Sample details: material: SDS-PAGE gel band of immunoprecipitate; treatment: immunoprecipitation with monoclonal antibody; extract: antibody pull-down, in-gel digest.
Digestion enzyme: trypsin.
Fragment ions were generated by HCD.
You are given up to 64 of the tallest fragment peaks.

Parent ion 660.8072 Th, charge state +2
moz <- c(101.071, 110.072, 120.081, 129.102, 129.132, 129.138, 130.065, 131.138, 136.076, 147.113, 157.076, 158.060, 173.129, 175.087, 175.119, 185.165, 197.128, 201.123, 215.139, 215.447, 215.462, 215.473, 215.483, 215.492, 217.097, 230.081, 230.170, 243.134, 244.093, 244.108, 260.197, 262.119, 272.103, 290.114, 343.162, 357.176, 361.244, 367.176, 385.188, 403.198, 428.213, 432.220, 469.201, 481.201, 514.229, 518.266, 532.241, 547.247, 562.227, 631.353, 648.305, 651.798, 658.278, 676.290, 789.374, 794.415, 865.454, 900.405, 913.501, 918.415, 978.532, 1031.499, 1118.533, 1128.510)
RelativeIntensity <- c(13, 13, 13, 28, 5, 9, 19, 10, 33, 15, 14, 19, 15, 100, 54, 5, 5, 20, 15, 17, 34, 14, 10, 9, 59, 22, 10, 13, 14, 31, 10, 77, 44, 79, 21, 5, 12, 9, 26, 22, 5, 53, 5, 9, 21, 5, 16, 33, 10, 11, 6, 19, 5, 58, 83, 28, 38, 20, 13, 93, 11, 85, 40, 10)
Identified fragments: 175.119 is y1 +R, 432.220 is y3 +QE, 547.247 is y4 +D, 676.290 is y5 +E, 789.374 is y6 +L, 918.415 is y7 +E, 1031.499 is y8 +L, 1118.533 is y9 +S, 290.114 is b2 +W[+15.9949]S, 403.198 is b3 +L, 532.241 is b4 +E, 658.278 is y5-H2O, 900.405 is y7-H2O, 272.103 is b2-H2O, 385.188 is b3-H2O, 514.229 is b4-H2O, 175.087 is a1, 262.119 is a2, 651.798 is prec-H2O(2+), 173.129 is internal SL-CO, 201.123 is internal SL, 215.139 is internal LE-CO, 243.134 is internal LE, 244.093 is internal DQ, 101.071 is Imm-Q
Hits:
#1 W[+15.9949]SLELEDQER (confidence 90%)
PTMs: oxidation on W1
Molecular formula: C56H85N15O22
Monoisotopic mass: 1319.5994 Da
Intensity explained: 63%
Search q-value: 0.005
Protein: Nuclear pore glycoprotein p62 (NUP62, P37198)
Location: 340-349
Neutral mass: 1319.600 Da
Residues whose order the peaks leave open: Q8-E9